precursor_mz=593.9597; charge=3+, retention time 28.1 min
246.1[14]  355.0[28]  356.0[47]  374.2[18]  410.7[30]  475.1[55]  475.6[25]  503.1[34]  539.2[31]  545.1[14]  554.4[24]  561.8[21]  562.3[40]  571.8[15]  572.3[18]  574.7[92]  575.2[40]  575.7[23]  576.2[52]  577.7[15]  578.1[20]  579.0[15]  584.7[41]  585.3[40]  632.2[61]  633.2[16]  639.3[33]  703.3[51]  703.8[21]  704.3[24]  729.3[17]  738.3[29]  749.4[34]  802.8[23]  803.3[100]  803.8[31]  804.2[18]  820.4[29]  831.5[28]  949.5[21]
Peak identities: 246.1 -> y2 +AR, 374.2 -> y3 +Q, 503.1 -> y4 +E, 632.2 -> y5 +E, 703.3 -> y6 +A, 831.5 -> y7 +Q, 749.4 -> b4, 820.4 -> b5 +A, 410.7 -> b5++, 949.5 -> b6 +E, 475.1 -> b6++, 539.2 -> b7++ +Q, 574.7 -> b8++ +A, 639.3 -> b9++ +E, 703.8 -> b10++ +E, 803.3 -> b12++ +QA, 571.8 -> y10-H2O++, 633.2 -> y5 13C
First choice: [TMTpro]-DVTEAEQAEEQAR [almost certain]
Chemical formula: C66[13C]7H119N19[15N]2O30 | Monoisotopic mass: 1778.8607 Da | Precursor mass error: -1.9 ppm | Matched intensity: 53% | Taxon: Homo sapiens | Precursor neutral mass: 1778.857 Da | Order taken from the database: D1-E4

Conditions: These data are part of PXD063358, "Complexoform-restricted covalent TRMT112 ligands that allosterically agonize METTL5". The sample was sourced from Homo sapiens. Sample conditions: strain: Ramos; material: cells; extract: streptavidin enrichment of probe-labelled proteins (protein-directed ABPP); method: TMT multiplex, MS3, Orbitrap; multiplexed conditions: DMSO or competitors FWG-1A, FWG-1B, FWG-2A, FWG-2B (50 µM, 3 h) followed by alkyne probes FWG-3A, FWG-3B, FWG-4A, FWG-4B (10 µM, 1 h); fraction: 01. Protein cleavage by trypsin. MS2 fragmentation method: CID. MS2 resolution: low (0.5 m/z tolerance).